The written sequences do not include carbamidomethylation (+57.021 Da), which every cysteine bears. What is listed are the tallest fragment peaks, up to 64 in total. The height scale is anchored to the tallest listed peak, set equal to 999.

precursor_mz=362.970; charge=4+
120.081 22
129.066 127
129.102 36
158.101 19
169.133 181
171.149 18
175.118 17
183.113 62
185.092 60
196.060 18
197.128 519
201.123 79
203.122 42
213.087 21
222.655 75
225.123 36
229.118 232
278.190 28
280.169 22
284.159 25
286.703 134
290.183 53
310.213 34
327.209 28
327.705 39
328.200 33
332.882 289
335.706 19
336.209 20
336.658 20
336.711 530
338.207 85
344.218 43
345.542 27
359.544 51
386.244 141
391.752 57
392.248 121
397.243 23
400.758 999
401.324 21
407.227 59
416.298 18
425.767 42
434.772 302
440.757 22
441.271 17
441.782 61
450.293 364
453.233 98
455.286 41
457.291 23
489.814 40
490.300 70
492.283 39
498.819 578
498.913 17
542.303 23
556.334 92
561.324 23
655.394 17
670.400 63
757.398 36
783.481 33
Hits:
- (pyro)-EIIDPVLDRIRK, probability 0.70
Annotation: y1-H2O (129.102) | internal DP-CO (185.092) | a2 (197.128) | internal ID-CO (201.123) | internal DP (213.087) | b2 (225.123) | internal ID (229.118) | y4-NH3 2+ (278.190) | y4 2+ (286.703) | a3 (310.213) | y8 3+ (332.882) | y5-NH3 2+ (335.706) | b3 (338.207) | y5 2+ (344.218) | y6-H2O 2+ (391.752) | y6-NH3 2+ (392.248) | y6 2+ (400.758) | y3 (416.298) | y7-NH3 2+ (441.782) | y7 2+ (450.293) | b4 (453.233) | y8-H2O 2+ (489.814) | y8 2+ (498.819) | y9 2+ (556.334) | y5-NH3 (670.400) | y6-NH3 (783.481)

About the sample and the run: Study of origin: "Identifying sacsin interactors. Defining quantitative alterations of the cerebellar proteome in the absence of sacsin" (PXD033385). The study's record names Homo sapiens and Mus musculus. Sample details: strain: C57BL/6; material: cerebellum; genotype: Sacs knockout; extract: whole tissue lysate (8 M urea); method: Orbitrap Exploris 480. Proteins were proteolysed with trypsin. Which fragmentation method? HCD.